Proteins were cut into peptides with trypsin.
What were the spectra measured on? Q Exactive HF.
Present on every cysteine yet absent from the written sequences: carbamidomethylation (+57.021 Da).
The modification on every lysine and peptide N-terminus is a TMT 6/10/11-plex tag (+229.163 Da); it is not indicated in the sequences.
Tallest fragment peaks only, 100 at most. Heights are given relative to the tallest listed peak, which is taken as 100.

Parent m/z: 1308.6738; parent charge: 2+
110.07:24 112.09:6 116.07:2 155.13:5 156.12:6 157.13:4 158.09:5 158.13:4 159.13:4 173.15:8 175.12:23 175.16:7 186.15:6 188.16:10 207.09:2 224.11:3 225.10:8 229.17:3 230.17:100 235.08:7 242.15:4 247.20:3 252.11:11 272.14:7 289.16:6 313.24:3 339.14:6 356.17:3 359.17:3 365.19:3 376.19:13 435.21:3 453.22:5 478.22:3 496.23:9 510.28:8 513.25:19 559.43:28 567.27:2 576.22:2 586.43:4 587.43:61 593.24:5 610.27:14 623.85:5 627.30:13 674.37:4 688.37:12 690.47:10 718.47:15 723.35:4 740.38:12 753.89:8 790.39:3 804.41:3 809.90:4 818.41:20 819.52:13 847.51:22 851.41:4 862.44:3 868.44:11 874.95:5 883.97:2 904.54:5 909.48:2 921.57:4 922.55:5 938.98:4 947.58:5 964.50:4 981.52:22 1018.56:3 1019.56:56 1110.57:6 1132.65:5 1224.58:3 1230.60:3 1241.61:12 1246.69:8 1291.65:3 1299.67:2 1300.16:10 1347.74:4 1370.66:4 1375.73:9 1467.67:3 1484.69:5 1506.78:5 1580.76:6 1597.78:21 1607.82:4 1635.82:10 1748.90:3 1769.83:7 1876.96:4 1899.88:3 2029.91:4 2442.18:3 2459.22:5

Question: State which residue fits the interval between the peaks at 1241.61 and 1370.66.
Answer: The gap comes to 129.05. The residue that fits is glutamate (E), residue mass 129.04.

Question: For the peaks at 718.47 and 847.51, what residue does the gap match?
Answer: The residue matching the gap of 129.04 is glutamate (E), residue mass 129.04.

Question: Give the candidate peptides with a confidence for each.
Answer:
  KMEGDLNEMEIQLNHSNR, very strong, 99%

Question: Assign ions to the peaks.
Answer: 175.12 y1, 289.16 y2, 376.19 y3, 513.25 y4, 627.30 y5, 740.38 y6, 868.44 y7, 981.52 y8, 1110.57 y9, 1241.61 y10, 1370.66 y11, 1484.69 y12, 1597.78 y13, 1769.83 y15, 2029.91 y17, 587.43 b1, 718.47 b2, 847.51 b3, 904.54 b4, 1019.56 b5, 1132.65 b6, 1246.69 b7, 1375.73 b8, 1506.78 b9, 753.89 b9++, 1635.82 b10, 818.41 b10++, 1748.90 b11, 874.95 b11++, 1876.96 b12, 938.98 b12++, 158.09 y1-NH3, 272.14 y2-NH3, 359.17 y3-NH3, 496.23 y4-NH3, 610.27 y5-NH3, 723.35 y6-NH3, 851.41 y7-NH3, 964.50 y8-NH3, 1224.58 y10-NH3, 1467.67 y12-NH3, 1580.76 y13-NH3, 790.39 y13-H2O++, 809.90 b10-NH3++, 559.43 a1, 690.47 a2, 819.52 a3, 1347.74 a8, 1607.82 a10, 1299.67 precursor-H2O++, 1300.16 precursor-NH3++, 207.09 HS-H2O internal, 224.11 NH-CO internal, 225.10 HS internal, 242.15 IQ internal, 252.11 NH internal, 339.14 NHS internal, 365.19 LNH internal, 110.07 Imm-H, 112.09 Imm-R-NH3, 230.17 cleaved tag